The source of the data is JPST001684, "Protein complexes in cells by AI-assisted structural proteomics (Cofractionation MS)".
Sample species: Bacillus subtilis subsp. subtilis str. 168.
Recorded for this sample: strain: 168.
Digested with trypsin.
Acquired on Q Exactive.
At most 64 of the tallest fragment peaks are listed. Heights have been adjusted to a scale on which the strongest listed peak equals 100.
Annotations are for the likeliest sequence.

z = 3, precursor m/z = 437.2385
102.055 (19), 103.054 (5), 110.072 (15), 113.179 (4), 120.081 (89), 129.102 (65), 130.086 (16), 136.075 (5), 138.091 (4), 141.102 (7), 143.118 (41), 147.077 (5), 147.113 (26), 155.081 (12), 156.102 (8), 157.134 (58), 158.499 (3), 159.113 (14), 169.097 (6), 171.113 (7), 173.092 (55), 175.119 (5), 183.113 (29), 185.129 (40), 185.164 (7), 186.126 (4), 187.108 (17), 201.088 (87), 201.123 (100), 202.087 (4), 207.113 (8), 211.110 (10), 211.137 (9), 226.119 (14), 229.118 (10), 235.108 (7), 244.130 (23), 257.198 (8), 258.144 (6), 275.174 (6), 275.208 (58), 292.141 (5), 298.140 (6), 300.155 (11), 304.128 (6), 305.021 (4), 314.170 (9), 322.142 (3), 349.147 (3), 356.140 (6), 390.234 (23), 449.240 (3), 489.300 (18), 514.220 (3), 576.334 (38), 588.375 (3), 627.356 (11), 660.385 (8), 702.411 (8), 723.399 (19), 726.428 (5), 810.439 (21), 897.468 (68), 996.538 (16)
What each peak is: 147.113 is y1 +K, 275.208 is y2 +K, 390.234 is y3 +D, 489.300 is y4 +V, 576.334 is y5 +S, 723.399 is y6 +F, 810.439 is y7 +S, 897.468 is y8 +S, 449.240 is y8^2, 996.538 is y9 +V, 185.129 is b2 +IA, 314.170 is b3 +E, 129.102 is y1-H2O, 130.086 is y1-NH3, 257.198 is y2-H2O, 187.108 is y3-NH3^2, 157.134 is a2, 173.092 is internal AE-CO, 201.088 is internal AE, 201.123 is internal EV-CO, 207.113 is internal SF-CO, 211.110 is internal EV-H2O, 229.118 is internal EV, 235.108 is internal SF, 244.130 is internal DK, 300.155 is internal AEV, 304.128 is internal SSF-H2O, 322.142 is internal SSF, 102.055 is imm. E, 120.081 is imm. F
Peptide matches:
  IAEVSSFSVDKK | very strong
Molecular formula: C58H96N14O20
Calculated mass: 1308.6925 Da
Mass error: +0.9 ppm
Share of listed intensity explained: 77%
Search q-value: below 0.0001
Order not shown by the fragments: I1-A2